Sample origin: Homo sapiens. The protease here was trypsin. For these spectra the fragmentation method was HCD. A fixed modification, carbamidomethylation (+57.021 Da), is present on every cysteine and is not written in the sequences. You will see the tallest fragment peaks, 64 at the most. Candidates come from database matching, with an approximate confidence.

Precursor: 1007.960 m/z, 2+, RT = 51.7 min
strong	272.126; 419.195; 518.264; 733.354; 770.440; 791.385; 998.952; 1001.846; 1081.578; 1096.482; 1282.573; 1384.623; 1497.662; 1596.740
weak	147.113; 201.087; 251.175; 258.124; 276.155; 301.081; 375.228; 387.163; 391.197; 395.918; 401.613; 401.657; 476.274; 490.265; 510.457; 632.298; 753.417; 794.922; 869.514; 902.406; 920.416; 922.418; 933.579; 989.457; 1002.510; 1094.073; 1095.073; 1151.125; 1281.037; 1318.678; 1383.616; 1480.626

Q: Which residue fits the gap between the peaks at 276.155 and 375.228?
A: That is a gap of 99.073, so it matches valine (V) (residue mass 99.068).

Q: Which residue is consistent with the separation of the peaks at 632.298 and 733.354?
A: The observed gap, 101.056, agrees with the residue mass of threonine (T), 101.048.

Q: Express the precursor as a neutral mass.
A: That works out to 2013.905 Da: (m/z − 1.00728) × 2.

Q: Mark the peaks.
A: {"147.113": "y1 +K", "276.155": "y2 +E", "375.228": "y3 +V", "476.274": "y4 +T", "791.385": "y7 +GQ[Deamidated]E", "922.418": "y8 +M", "1096.482": "y10 +SS", "1282.573": "y11 +W", "1383.616": "y12 +T", "1497.662": "y13 +N", "1596.740": "y14 +V", "201.087": "b2 +AE", "272.126": "b3 +A", "419.195": "b4 +F", "518.264": "b5 +V", "632.298": "b6 +N", "733.354": "b7 +T", "1480.626": "y13-NH3", "902.406": "b8-NH3", "391.197": "a4", "490.265": "a5", "998.952": "precursor-H2O(2+)"}

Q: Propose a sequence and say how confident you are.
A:
* AEAFVNTWSSMGQ[Deamidated]ETVEK [confident]

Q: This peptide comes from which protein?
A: COMM domain-containing protein 10 (COMMD10, Q9Y6G5), residues 106 to 123.

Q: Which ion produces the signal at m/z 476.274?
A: At m/z 476.274 the ion is y4, which denotes the last 4 residues (TVEK), charge 1+.